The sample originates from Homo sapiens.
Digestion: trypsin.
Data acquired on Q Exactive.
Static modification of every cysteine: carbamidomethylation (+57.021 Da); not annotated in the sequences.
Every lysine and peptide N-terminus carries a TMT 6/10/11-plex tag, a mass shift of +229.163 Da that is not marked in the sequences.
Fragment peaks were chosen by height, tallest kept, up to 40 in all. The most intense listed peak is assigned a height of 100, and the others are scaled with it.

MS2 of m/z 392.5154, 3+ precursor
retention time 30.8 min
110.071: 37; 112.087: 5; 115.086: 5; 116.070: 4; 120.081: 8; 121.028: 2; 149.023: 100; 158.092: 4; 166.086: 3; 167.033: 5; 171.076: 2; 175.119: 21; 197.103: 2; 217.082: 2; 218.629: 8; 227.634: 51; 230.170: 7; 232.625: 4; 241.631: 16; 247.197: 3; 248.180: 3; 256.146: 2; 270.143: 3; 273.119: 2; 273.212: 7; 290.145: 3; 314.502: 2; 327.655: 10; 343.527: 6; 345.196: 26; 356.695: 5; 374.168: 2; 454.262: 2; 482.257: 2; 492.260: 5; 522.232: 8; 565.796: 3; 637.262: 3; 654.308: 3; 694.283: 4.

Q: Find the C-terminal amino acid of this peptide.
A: R (arginine).

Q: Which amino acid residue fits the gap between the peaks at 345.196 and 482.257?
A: Gap of 137.061 observed, consistent with residue mass 137.059 for histidine (H).

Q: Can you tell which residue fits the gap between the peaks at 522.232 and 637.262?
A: Here the gap is 115.030, a match for aspartate (D) with its residue mass of 115.027.

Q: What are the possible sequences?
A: DHGDMTN[Deamidated]R
Assignment confidence: very high, 99%

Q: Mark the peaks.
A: 110.071 H immonium, 345.196 b1, 175.119 y1, 241.631 b2++, 327.655 b4++, 522.232 y4, 230.170 intact tag, 112.087 R-NH3 immonium, 158.092 y1-NH3, 232.625 b2-H2O++, 694.283 y6, 290.145 y2, 270.143 b3++, 654.308 b4, 637.262 y5, 273.119 y2-NH3, 482.257 b2, 374.168 y3-NH3, 454.262 a2

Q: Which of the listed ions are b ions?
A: b1, b2, b3 and b4.